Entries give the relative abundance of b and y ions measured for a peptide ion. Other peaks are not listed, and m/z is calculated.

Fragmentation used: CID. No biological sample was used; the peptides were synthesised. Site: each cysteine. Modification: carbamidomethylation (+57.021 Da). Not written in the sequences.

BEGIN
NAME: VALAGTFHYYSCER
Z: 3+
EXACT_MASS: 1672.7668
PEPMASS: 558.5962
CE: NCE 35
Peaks
mz:171.113 i:0.04 ion:b2
mz:175.119 i:0.01 ion:y1
mz:284.197 i:0.04 ion:b3
mz:304.162 i:0.01 ion:y2
mz:355.234 i:0.03 ion:b4
mz:399.219 i:0.01 ion:b8²⁺
mz:412.255 i:0.01 ion:b5
mz:439.179 i:0.01 ion:y6²⁺
mz:464.192 i:0.01 ion:y3
mz:480.751 i:0.01 ion:b9²⁺
mz:507.709 i:0.02 ion:y7²⁺
mz:513.303 i:0.02 ion:b6
mz:551.224 i:0.01 ion:y4
mz:581.243 i:0.02 ion:y8²⁺
mz:605.798 i:0.01 ion:b11²⁺
mz:631.767 i:0.03 ion:y9²⁺
mz:660.277 i:0.38 ion:y10²⁺
mz:660.372 i:0.38 ion:b7
mz:685.814 i:0.01 ion:b12²⁺
mz:695.796 i:0.37 ion:y11²⁺
mz:714.288 i:0.02 ion:y5
mz:750.335 i:0.01 ion:b13²⁺
mz:752.338 i:1.00 ion:y12²⁺
mz:797.430 i:0.01 ion:b8
mz:877.351 i:0.01 ion:y6
mz:960.494 i:0.01 ion:b9
mz:1014.410 i:0.01 ion:y7
mz:1161.478 i:0.01 ion:y8
mz:1319.547 i:0.01 ion:y10
END

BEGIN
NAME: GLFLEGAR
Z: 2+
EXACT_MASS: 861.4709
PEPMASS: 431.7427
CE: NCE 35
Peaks
mz:171.113 i:0.17 ion:b2
mz:175.119 i:0.07 ion:y1
mz:246.156 i:0.04 ion:y2
mz:273.156 i:0.15 ion:y5²⁺
mz:303.178 i:0.67 ion:y3
mz:318.181 i:0.56 ion:b3
mz:346.690 i:1.00 ion:y6²⁺
mz:403.232 i:0.23 ion:y7²⁺
mz:432.220 i:0.01 ion:y4
mz:545.304 i:0.63 ion:y5
mz:560.308 i:0.35 ion:b5
mz:617.329 i:0.03 ion:b6
mz:688.366 i:0.04 ion:b7
mz:692.373 i:0.79 ion:y6
END

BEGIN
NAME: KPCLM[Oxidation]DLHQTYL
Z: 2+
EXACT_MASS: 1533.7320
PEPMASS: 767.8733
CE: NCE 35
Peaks
mz:226.155 i:0.04 ion:b2
mz:295.165 i:0.04 ion:y2
mz:381.170 i:0.02 ion:b6²⁺
mz:386.186 i:0.03 ion:b3
mz:396.213 i:0.04 ion:y3
mz:445.224 i:0.02 ion:y7²⁺
mz:499.270 i:0.03 ion:b4
mz:506.241 i:0.19 ion:b8²⁺
mz:518.742 i:0.02 ion:y8²⁺
mz:524.271 i:0.13 ion:y4
mz:570.270 i:0.63 ion:b9²⁺
mz:575.284 i:0.02 ion:y9²⁺
mz:620.794 i:0.90 ion:b10²⁺
mz:646.305 i:0.08 ion:b5
mz:655.299 i:0.07 ion:y10²⁺
mz:661.330 i:0.28 ion:y5
mz:702.326 i:1.00 ion:b11²⁺
mz:703.826 i:0.25 ion:y11²⁺
mz:761.332 i:0.15 ion:b6
mz:774.414 i:0.07 ion:y6
mz:874.416 i:0.15 ion:b7
mz:889.441 i:0.05 ion:y7
mz:1011.475 i:0.37 ion:b8
mz:1036.477 i:0.04 ion:y8
mz:1139.534 i:0.12 ion:b9
mz:1149.561 i:0.06 ion:y9
mz:1240.581 i:0.02 ion:b10
mz:1309.592 i:0.11 ion:y10
mz:1403.645 i:0.01 ion:b11
mz:1406.644 i:0.03 ion:y11
END

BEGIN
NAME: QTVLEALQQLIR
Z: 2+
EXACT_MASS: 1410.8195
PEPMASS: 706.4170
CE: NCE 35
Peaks
mz:230.114 i:0.08 ion:b2
mz:288.203 i:0.56 ion:y2
mz:329.182 i:0.09 ion:b3
mz:385.748 i:0.01 ion:y6²⁺
mz:401.287 i:0.35 ion:y3
mz:421.266 i:0.01 ion:y7²⁺
mz:442.266 i:0.13 ion:b4
mz:485.788 i:0.01 ion:y8²⁺
mz:529.346 i:0.65 ion:y4
mz:542.330 i:0.10 ion:y9²⁺
mz:571.309 i:0.15 ion:b5
mz:591.864 i:0.05 ion:y10²⁺
mz:642.346 i:0.16 ion:b6
mz:642.388 i:0.16 ion:y11²⁺
mz:657.404 i:0.86 ion:y5
mz:755.430 i:0.21 ion:b7
mz:770.488 i:0.62 ion:y6
mz:841.525 i:1.00 ion:y7
mz:883.488 i:0.24 ion:b8
mz:970.568 i:0.74 ion:y8
mz:1011.547 i:0.18 ion:b9
mz:1083.652 i:0.51 ion:y9
mz:1124.631 i:0.49 ion:b10
mz:1182.720 i:0.21 ion:y10
mz:1237.715 i:0.46 ion:b11
mz:1283.768 i:0.01 ion:y11
END

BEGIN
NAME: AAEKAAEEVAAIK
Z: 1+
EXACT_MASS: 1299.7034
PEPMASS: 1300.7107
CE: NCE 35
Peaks
mz:400.219 i:0.01 ion:b4
mz:402.271 i:0.01 ion:y4
mz:471.256 i:0.03 ion:b5
mz:501.340 i:0.02 ion:y5
mz:542.293 i:0.07 ion:b6
mz:630.382 i:0.04 ion:y6
mz:671.336 i:0.07 ion:b7
mz:759.425 i:0.02 ion:y7
mz:800.378 i:0.09 ion:b8
mz:830.462 i:0.04 ion:y8
mz:899.447 i:0.22 ion:b9
mz:901.499 i:0.05 ion:y9
mz:970.484 i:0.25 ion:b10
mz:1029.594 i:0.09 ion:y10
mz:1041.521 i:0.57 ion:b11
mz:1154.605 i:1.00 ion:b12
mz:1158.636 i:0.03 ion:y11
mz:1229.674 i:0.01 ion:y12
END

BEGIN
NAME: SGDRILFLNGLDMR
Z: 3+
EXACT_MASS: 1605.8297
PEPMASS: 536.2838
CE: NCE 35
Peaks
mz:175.119 i:0.05 ion:y1
mz:211.097 i:0.03 ion:y3²⁺
mz:260.088 i:0.05 ion:b3
mz:265.140 i:0.01 ion:b5²⁺
mz:267.639 i:0.03 ion:y4²⁺
mz:296.150 i:0.03 ion:y5²⁺
mz:306.159 i:0.65 ion:y2
mz:321.682 i:0.16 ion:b6²⁺
mz:353.171 i:0.20 ion:y6²⁺
mz:395.216 i:0.32 ion:b7²⁺
mz:409.713 i:0.17 ion:y7²⁺
mz:416.189 i:0.10 ion:b4
mz:421.186 i:0.54 ion:y3
mz:451.758 i:1.00 ion:b8²⁺
mz:483.247 i:0.28 ion:y8²⁺
mz:508.780 i:0.63 ion:b9²⁺
mz:529.273 i:0.14 ion:b5
mz:534.270 i:0.01 ion:y4
mz:537.291 i:0.01 ion:b10²⁺
mz:539.789 i:0.01 ion:y9²⁺
mz:591.292 i:0.57 ion:y5
mz:593.833 i:0.16 ion:b11²⁺
mz:596.331 i:0.03 ion:y10²⁺
mz:642.357 i:0.72 ion:b6
mz:651.346 i:0.27 ion:b12²⁺
mz:674.382 i:0.08 ion:y11²⁺
mz:705.335 i:0.67 ion:y6
mz:716.866 i:0.08 ion:b13²⁺
mz:731.895 i:0.05 ion:y12²⁺
mz:760.406 i:0.03 ion:y13²⁺
mz:789.425 i:0.51 ion:b7
mz:818.419 i:0.09 ion:y7
mz:902.509 i:0.22 ion:b8
mz:965.487 i:0.06 ion:y8
mz:1016.552 i:0.01 ion:b9
mz:1073.574 i:0.02 ion:b10
mz:1078.571 i:0.01 ion:y9
END

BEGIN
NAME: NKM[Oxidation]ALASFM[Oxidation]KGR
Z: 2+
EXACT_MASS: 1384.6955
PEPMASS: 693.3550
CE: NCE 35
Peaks
mz:232.140 i:0.07 ion:y2
mz:243.145 i:0.29 ion:b2
mz:323.173 i:0.02 ion:b6²⁺
mz:360.235 i:0.13 ion:y3
mz:371.189 i:0.01 ion:y6²⁺
mz:390.181 i:0.19 ion:b3
mz:440.223 i:0.01 ion:b8²⁺
mz:461.218 i:0.13 ion:b4
mz:463.250 i:0.03 ion:y8²⁺
mz:507.271 i:0.14 ion:y4
mz:572.286 i:0.82 ion:y10²⁺
mz:574.302 i:0.33 ion:b5
mz:577.788 i:0.07 ion:b10²⁺
mz:636.334 i:0.51 ion:y11²⁺
mz:645.339 i:0.48 ion:b6
mz:654.339 i:0.32 ion:y5
mz:732.371 i:0.09 ion:b7
mz:741.371 i:0.79 ion:y6
mz:812.408 i:1.00 ion:y7
mz:879.439 i:0.10 ion:b8
mz:925.492 i:0.45 ion:y8
mz:996.530 i:0.83 ion:y9
mz:1026.475 i:0.08 ion:b9
mz:1143.565 i:0.49 ion:y10
mz:1154.570 i:0.08 ion:b10
mz:1211.591 i:0.15 ion:b11
END

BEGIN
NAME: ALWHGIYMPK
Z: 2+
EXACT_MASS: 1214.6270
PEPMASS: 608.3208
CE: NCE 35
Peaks
mz:185.128 i:0.02 ion:b2
mz:244.166 i:0.34 ion:y2
mz:283.148 i:0.01 ion:b5²⁺
mz:326.180 i:0.05 ion:y5²⁺
mz:339.690 i:0.36 ion:b6²⁺
mz:371.208 i:0.09 ion:b3
mz:375.206 i:0.13 ion:y3
mz:421.221 i:0.01 ion:b7²⁺
mz:423.221 i:0.41 ion:y7²⁺
mz:486.742 i:0.02 ion:b8²⁺
mz:508.267 i:0.55 ion:b4
mz:516.260 i:1.00 ion:y8²⁺
mz:535.268 i:0.13 ion:b9²⁺
mz:538.269 i:0.23 ion:y4
mz:565.288 i:0.14 ion:b5
mz:572.802 i:0.21 ion:y9²⁺
mz:651.353 i:0.12 ion:y5
mz:678.372 i:0.16 ion:b6
mz:708.375 i:0.88 ion:y6
mz:841.436 i:0.21 ion:b7
mz:845.434 i:0.66 ion:y7
mz:972.476 i:0.69 ion:b8
mz:1031.513 i:0.20 ion:y8
mz:1069.529 i:0.04 ion:b9
mz:1144.597 i:0.01 ion:y9
END